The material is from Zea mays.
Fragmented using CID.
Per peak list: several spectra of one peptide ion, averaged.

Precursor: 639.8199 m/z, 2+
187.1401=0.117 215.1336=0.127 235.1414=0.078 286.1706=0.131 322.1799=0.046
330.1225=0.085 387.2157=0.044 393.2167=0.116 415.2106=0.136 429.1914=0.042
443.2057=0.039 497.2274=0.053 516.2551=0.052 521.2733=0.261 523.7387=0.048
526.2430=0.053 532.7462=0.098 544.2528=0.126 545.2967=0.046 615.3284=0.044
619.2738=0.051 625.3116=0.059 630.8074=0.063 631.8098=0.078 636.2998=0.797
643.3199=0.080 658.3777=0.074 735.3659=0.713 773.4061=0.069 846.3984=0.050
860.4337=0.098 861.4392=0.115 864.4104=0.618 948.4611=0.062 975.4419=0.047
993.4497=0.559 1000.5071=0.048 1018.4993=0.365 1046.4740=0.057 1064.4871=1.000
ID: TLAEEVN[Deamidated]QAFR (almost certain, 98%)
Chemical formula: C55H87N15O20
Backbone bonds with an ion: 8 of 10
Species: Zea mays
Order not shown by the fragments: T1-L2, F10-R11
Fragment annotation: 187.1401: a2 | 215.1336: b2 | 286.1706: b3 | 322.1799: y2 | 330.1225: internal AEE | 387.2157: a4 | 393.2167: y3 | 415.2106: b4 | 429.1914: internal AEEV | 443.2057: internal LAEE | 497.2274: y8 2+ | 516.2551: a5 | 521.2733: y4 | 523.7387: y9-H2O 2+ | 526.2430: b5-H2O | 532.7462: y9 2+ | 544.2528: b5 | 615.3284: a6 | 619.2738: y5-NH3 | 625.3116: b6-H2O | 630.8074: p-H2O 2+ | 636.2998: y5 | 643.3199: b6 | 735.3659: y6 | 846.3984: y7-H2O | 864.4104: y7 | 975.4419: y8-H2O | 993.4497: y8 | 1046.4740: y9-H2O | 1064.4871: y9